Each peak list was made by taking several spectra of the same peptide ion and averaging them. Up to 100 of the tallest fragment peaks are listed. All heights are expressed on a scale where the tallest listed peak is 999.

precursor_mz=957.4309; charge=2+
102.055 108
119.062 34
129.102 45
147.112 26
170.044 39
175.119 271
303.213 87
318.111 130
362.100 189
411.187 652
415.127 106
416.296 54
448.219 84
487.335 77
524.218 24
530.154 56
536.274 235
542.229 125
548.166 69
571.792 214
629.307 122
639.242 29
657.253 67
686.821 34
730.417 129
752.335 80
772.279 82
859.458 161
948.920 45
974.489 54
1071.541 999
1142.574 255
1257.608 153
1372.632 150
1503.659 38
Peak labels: 175.119 is y1+; 303.213 is y2+; 416.296 is y3+; 487.335 is y4+; 730.417 is y6+; 859.458 is y7+; 974.489 is y8+; 1071.541 is y9+; 536.274 is y9++; 1142.574 is y10+; 571.792 is y10++; 1257.608 is y11+; 629.307 is y11++; 1372.632 is y12+; 686.821 is y12++; 1503.659 is y13+; 752.335 is y13++; 411.187 is b4+; 542.229 is b5+; 657.253 is b6+; 772.279 is b7+; 524.218 is b5-H2O+; 639.242 is b6-H2O+; 948.920 is precursor-NH3++; 318.111 is internal GEM; 362.100 is internal MDD; 102.055 is imm. E
Proposed sequence: E(pyro)LGEMDDAPDENEALKR [secure]
Calculated mass: 1912.8473 Da | Matched intensity: 91% | Backbone bonds with an ion: 12 of 16 | Residues whose order the peaks leave open: E1-E4, N12-E13

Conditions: Source species: Escherichia coli. Fragmentation = HCD.